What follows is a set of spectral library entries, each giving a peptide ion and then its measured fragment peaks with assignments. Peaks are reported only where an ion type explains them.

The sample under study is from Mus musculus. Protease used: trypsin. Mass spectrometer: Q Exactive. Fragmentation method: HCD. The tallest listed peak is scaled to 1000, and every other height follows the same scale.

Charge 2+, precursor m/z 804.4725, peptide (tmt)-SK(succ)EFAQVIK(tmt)
add_peak(120.081, 54) = imm. F;
add_peak(200.103, 33) = int. AQ;
add_peak(230.171, 1000) = intact tag;
add_peak(289.208, 76) = a_1;
add_peak(317.203, 165) = b_1;
add_peak(376.276, 723) = y_1;
add_peak(489.361, 371) = y_2;
add_peak(517.320, 48) = a_2;
add_peak(527.303, 38) = b_2-H2O;
add_peak(545.314, 108) = b_2;
add_peak(588.429, 156) = y_3;
add_peak(646.362, 83) = a_3;
add_peak(674.357, 219) = b_3;
add_peak(699.463, 49) = y_4-NH3;
add_peak(716.488, 86) = y_4;
add_peak(787.525, 116) = y_5;
add_peak(793.433, 64) = a_4;
add_peak(795.473, 36) = precursor-H2O++;
add_peak(795.969, 38) = precursor-NH3++;
add_peak(821.426, 135) = b_4;
add_peak(864.466, 33) = a_5;
add_peak(892.462, 143) = b_5;
add_peak(934.594, 107) = y_6;
add_peak(992.520, 34) = a_6;
add_peak(1020.517, 213) = b_6;
add_peak(1063.639, 49) = y_7;
add_peak(1119.591, 113) = b_7;
add_peak(1232.671, 46) = b_8;
add_peak(1233.679, 48) = b_8 isotope
Match confidence: 0.90

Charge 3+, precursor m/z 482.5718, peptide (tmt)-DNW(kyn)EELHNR
add_peak(102.056, 435) = imm. E;
add_peak(110.072, 1000) = imm. H;
add_peak(112.087, 166) = imm. R-NH3;
add_peak(175.119, 762) = y_1;
add_peak(213.614, 547) = y_3++;
add_peak(230.171, 476) = intact tag;
add_peak(272.136, 435) = y_2-NH3;
add_peak(289.162, 795) = y_2;
add_peak(345.198, 842) = b_1;
add_peak(409.196, 177) = y_3-NH3;
add_peak(426.221, 845) = y_3;
add_peak(431.246, 155) = a_2;
add_peak(459.241, 998) = b_2;
add_peak(539.307, 422) = y_4;
add_peak(649.316, 226) = b_3;
add_peak(650.336, 149) = y_5-H2O;
add_peak(668.346, 354) = y_5;
add_peak(778.357, 212) = b_4;
add_peak(907.397, 177) = b_5
Match confidence: 0.90

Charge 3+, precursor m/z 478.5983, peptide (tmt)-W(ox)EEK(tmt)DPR
add_peak(112.087, 42) = imm. R-NH3;
add_peak(157.108, 33) = y_1-H2O;
add_peak(158.092, 73) = y_1-NH3;
add_peak(175.119, 520) = y_1;
add_peak(230.170, 257) = intact tag;
add_peak(254.161, 81) = y_2-H2O;
add_peak(255.145, 97) = y_2-NH3;
add_peak(272.172, 1000) = y_2;
add_peak(404.250, 17) = a_1;
add_peak(432.244, 56) = b_1;
add_peak(473.292, 26) = int. K(tmt)D;
add_peak(524.298, 43) = b_4++;
add_peak(533.286, 14) = a_2;
add_peak(561.287, 43) = b_2;
add_peak(581.810, 280) = b_5++;
add_peak(602.334, 20) = int. EK(tmt)D;
add_peak(662.335, 10) = a_3;
add_peak(690.330, 40) = b_3;
add_peak(731.377, 30) = int. EEK(tmt)D
Match confidence: 0.90

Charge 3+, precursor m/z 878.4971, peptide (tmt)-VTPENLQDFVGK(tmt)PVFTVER
add_peak(120.081, 120) = imm. F;
add_peak(158.093, 26) = y_1-NH3;
add_peak(169.134, 35) = int. PV-CO;
add_peak(175.119, 285) = y_1;
add_peak(197.129, 33) = int. PV;
add_peak(199.108, 46) = int. TP;
add_peak(227.103, 36) = int. PE;
add_peak(230.171, 1000) = intact tag;
add_peak(244.093, 40) = int. EN;
add_peak(301.244, 251) = a_1;
add_peak(304.162, 37) = y_2;
add_peak(329.239, 354) = b_1;
add_peak(341.146, 86) = int. PEN;
add_peak(344.197, 26) = int. PVF;
add_peak(402.292, 51) = a_2;
add_peak(403.231, 32) = y_3;
add_peak(415.287, 71) = int. GK(tmt);
add_peak(430.287, 317) = b_2;
add_peak(504.278, 45) = y_4;
add_peak(602.867, 28) = y_8++;
add_peak(631.378, 88) = y_9++;
add_peak(651.345, 30) = y_5;
add_peak(656.384, 110) = b_4;
add_peak(661.424, 48) = int. FVGK(tmt);
add_peak(680.911, 34) = y_10++;
add_peak(754.446, 175) = y_11++;
add_peak(770.425, 173) = b_5;
add_peak(847.468, 253) = y_7;
add_peak(883.509, 80) = b_6;
add_peak(894.008, 52) = b_12++;
add_peak(894.512, 67) = b_12++ isotope;
add_peak(1126.596, 99) = b_8;
add_peak(1261.751, 107) = y_9;
add_peak(1273.666, 27) = b_9;
add_peak(1360.815, 34) = y_10
Match confidence: 0.99

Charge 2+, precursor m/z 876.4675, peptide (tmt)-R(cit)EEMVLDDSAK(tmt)
add_peak(230.170, 967) = intact tag;
add_peak(376.276, 597) = y_1;
add_peak(387.255, 123) = b_1;
add_peak(447.313, 125) = y_2;
add_peak(499.273, 121) = b_2-NH3;
add_peak(516.299, 44) = b_2;
add_peak(516.336, 29) = y_3-H2O;
add_peak(534.345, 1000) = y_3;
add_peak(628.315, 175) = b_3-NH3;
add_peak(645.342, 69) = b_3;
add_peak(649.372, 491) = y_4;
add_peak(759.354, 237) = b_4-NH3;
add_peak(764.399, 193) = y_5;
add_peak(776.378, 72) = b_4;
add_peak(858.420, 114) = b_5-NH3;
add_peak(867.953, 485) = precursor-NH3++;
add_peak(868.453, 689) = precursor-NH3++ isotope;
add_peak(971.504, 35) = b_6-NH3;
add_peak(976.546, 105) = y_7;
add_peak(1086.533, 113) = b_7-NH3;
add_peak(1107.589, 94) = y_8;
add_peak(1201.556, 81) = b_8-NH3;
add_peak(1236.631, 76) = y_9;
add_peak(1237.633, 82) = y_9 isotope;
add_peak(1365.679, 144) = y_10
Match confidence: 0.90